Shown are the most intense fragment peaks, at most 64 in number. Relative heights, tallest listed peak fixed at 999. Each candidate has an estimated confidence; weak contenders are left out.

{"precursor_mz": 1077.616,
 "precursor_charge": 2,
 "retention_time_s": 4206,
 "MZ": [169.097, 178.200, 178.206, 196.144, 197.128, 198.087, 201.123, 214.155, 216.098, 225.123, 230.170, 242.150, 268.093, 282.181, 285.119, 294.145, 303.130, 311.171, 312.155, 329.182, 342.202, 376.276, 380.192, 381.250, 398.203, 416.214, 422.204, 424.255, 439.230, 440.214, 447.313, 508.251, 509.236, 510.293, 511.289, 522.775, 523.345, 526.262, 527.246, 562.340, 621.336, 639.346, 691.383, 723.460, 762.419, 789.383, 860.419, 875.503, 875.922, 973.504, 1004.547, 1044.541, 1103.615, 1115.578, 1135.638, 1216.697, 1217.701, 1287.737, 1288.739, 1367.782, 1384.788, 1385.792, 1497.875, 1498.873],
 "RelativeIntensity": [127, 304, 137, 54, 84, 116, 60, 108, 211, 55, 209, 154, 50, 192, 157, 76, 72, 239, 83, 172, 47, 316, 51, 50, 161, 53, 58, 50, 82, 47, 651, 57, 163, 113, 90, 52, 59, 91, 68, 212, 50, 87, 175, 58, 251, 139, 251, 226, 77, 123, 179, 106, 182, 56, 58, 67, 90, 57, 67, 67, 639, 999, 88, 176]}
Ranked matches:
  QLSQSLLPAIVELAEDAK[TMT6plex]	secure
Formula: C93[13C]4H165N22[15N]O31; Theoretical neutral mass: 2153.2146 Da; Matched intensity: 72%; Cleavages seen: 14 of 17; Observed mass: 2153.217 Da; Residues the ladder does not order: Q1-L2, Q4-L6
Fragment ions: 169.10 -> int PA; 198.09 -> int SQ-H2O; 201.12 -> int LS; 214.16 -> a2; 216.10 -> int SQ; 225.12 -> b2-NH3; 230.17 -> cleaved tag; 242.15 -> b2; 282.18 -> int LPA; 285.12 -> int SQS-H2O; 303.13 -> int SQS; 311.17 -> b3-H2O; 312.16 -> b3-NH3; 329.18 -> b3; 342.20 -> int IVE; 376.28 -> y1; 381.25 -> int PAIV; 416.21 -> int LSQS; 439.23 -> b4-H2O; 440.21 -> b4-NH3; 447.31 -> y2; 510.29 -> int PAIVE; 526.26 -> b5-H2O; 527.25 -> b5-NH3; 562.34 -> y3; 639.35 -> b6-H2O; 691.38 -> y4; 762.42 -> y5; 875.50 -> y6; 1004.55 -> y7; 1103.62 -> y8; 1216.70 -> y9; 1217.70 -> y9 M+1; 1287.74 -> y10; 1288.74 -> y10 M+1; 1384.79 -> y11; 1385.79 -> y11 M+1; 1497.88 -> y12

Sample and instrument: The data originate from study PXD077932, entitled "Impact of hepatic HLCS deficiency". Derived from Mus musculus. Sample details: run type: fraction series; material: liver; genotype: Hlcs floxed; time: 24 h fasted; tmt mix: eGFP-injected control and iCre-injected Hlcs liver knockout; fraction: 1. Proteins were digested with trypsin. MS instrument: Orbitrap Fusion Lumos | fragmentation: HCD.